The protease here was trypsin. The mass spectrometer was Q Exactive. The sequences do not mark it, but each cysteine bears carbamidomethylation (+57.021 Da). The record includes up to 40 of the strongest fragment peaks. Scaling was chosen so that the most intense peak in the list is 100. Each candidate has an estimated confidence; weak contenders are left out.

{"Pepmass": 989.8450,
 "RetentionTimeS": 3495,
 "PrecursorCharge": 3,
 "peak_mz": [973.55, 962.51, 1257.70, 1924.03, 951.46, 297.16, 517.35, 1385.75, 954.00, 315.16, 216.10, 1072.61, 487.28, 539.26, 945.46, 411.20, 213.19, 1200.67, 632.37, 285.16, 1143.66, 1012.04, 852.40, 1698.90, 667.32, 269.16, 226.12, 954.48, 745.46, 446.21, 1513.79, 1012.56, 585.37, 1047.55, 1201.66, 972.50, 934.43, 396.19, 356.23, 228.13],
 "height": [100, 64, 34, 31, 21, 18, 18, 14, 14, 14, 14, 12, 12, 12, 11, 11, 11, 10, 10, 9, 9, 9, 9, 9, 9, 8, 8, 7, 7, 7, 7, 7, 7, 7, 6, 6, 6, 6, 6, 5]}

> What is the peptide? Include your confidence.
VSQMSQGGVAVPQGGAQQGGAVPMIDTIKR, very strong, 99%

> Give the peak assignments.
216.10 internal-SQ
226.12 internal-PQ
228.13 internal-GVA
285.16 internal-GGVA
297.16 b3-H2O
315.16 b3
411.20 internal-PQGGA
446.21 b4
487.28 y8++
517.35 y4
539.26 internal-PQGGAQ
632.37 y5
745.46 y6
945.46 b10
954.00 y19-NH3++
962.51 y19++
973.55 y8
1012.04 y20++
1047.55 y21++
1072.61 y9
1143.66 y10
1200.67 y11
1257.70 y12
1385.75 y13
1513.79 y14
1698.90 y17
1924.03 y19